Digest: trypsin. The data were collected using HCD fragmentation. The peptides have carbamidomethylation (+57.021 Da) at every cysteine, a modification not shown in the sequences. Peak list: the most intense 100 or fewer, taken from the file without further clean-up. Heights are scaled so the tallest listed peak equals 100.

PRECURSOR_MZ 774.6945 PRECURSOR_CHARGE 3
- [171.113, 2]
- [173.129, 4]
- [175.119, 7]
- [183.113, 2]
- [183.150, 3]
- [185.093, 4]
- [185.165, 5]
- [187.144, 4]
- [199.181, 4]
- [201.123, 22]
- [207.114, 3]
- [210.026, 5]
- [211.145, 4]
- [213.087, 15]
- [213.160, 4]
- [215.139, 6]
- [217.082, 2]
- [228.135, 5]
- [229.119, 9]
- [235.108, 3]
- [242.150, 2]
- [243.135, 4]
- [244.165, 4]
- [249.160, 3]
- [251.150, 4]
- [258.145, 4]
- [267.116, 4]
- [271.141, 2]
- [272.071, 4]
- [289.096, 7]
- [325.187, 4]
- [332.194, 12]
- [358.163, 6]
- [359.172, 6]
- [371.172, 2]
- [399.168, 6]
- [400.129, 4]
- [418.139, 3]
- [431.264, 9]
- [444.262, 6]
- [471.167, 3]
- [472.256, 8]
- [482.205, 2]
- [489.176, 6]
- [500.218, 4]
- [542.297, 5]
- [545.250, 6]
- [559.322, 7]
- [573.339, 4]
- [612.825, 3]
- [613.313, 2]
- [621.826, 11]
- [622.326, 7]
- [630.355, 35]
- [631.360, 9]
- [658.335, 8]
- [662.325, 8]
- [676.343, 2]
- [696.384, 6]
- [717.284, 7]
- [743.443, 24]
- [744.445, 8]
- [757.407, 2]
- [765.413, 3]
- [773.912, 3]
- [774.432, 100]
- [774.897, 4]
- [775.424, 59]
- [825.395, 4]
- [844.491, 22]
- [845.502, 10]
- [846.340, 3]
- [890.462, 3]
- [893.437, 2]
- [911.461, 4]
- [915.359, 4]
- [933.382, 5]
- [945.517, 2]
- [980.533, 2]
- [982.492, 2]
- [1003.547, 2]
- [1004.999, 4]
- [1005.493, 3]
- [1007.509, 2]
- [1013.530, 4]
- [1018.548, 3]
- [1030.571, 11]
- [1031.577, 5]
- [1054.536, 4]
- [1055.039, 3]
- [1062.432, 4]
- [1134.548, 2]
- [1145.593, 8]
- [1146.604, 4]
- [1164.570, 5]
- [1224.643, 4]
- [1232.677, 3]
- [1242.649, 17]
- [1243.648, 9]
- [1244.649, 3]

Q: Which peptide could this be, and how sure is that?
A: DIECQAESFPN[Deamidated]WTLAQVGQK, secure

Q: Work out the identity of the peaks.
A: 185.093 = int. PN[Deamidated]-CO; 187.144 = int. TL-CO; 201.123 = a2; 207.114 = int. SF-CO; 213.087 = int. PN[Deamidated]; 215.139 = int. TL; 217.082 = int. ES; 228.135 = int. QV; 229.119 = b2; 235.108 = int. SF; 243.135 = int. IE; 258.145 = y2-NH3; 289.096 = int. CQ; 332.194 = y3; 358.163 = b3; 399.168 = int. PN[Deamidated]W; 400.129 = int. ECQ-H2O; 418.139 = int. ECQ; 431.264 = y4; 472.256 = int. WTLA; 489.176 = int. ECQA; 500.218 = int. PN[Deamidated]WT; 542.297 = y5-NH3; 559.322 = y5; 612.825 = y11-H2O++; 613.313 = y11-NH3++; 621.826 = y11++; 622.326 = y11++ isotope; 630.355 = y6; 631.360 = y6 isotope; 717.284 = b6; 743.443 = y7; 744.445 = y7 isotope; 844.491 = y8; 845.502 = y8 isotope; 846.340 = b7; 915.359 = b8-H2O; 1013.530 = y9-NH3; 1030.571 = y9; 1031.577 = y9 isotope; 1062.432 = b9-H2O; 1145.593 = y10; 1146.604 = y10 isotope; 1224.643 = y11-H2O; 1242.649 = y11; 1243.648 = y11 isotope; 1244.649 = y11 2nd isotope